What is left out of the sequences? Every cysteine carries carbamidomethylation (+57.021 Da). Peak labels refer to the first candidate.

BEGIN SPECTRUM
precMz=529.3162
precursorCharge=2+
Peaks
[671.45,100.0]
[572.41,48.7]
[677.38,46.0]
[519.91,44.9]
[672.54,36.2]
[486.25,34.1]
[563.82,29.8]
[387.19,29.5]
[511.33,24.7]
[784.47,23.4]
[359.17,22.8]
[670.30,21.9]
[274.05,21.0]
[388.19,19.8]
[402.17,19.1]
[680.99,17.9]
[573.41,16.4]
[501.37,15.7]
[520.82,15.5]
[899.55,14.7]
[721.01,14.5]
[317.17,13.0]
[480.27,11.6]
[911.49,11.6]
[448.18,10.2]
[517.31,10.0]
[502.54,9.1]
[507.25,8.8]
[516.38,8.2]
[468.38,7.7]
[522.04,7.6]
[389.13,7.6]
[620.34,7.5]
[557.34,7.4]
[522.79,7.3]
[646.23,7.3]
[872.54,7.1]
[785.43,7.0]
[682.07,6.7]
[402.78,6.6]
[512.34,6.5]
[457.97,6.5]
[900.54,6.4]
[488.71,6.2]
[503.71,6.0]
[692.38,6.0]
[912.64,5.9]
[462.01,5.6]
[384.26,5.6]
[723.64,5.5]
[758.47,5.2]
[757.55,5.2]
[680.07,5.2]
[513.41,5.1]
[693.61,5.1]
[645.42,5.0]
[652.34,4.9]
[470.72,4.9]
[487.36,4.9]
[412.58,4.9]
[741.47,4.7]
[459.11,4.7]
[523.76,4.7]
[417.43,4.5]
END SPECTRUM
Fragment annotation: {"y3": 317.17, "y4": 388.19, "y5": 501.37, "y6": 572.41, "y7": 671.45, "y8": 784.47, "y9": 899.55, "b3": 274.05, "b4": 387.19, "b5": 486.25, "b6": 557.34, "b7": 670.30, "b8": 741.47, "b10": 911.49, "b7-H2O": 652.34, "a4": 359.17, "prec-H2O^2+": 519.91, "b5 isotope": 487.36, "y6 isotope": 573.41, "y7 isotope": 672.54, "y8 isotope": 785.43, "y9 isotope": 900.54, "b10 isotope": 912.64}
Best candidate: TGDIVALAGLK (very high)
Monoisotopic mass: 1056.6179 Da | Intensity explained: 57% | Precursor neutral mass: 1056.618 Da

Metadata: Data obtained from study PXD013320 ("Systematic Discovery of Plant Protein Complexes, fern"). Material from Ceratopteris richardii was analysed. Digestion: trypsin. The instrument in this experiment was Orbitrap Fusion. Fragment m/z values are accurate only to about 0.5.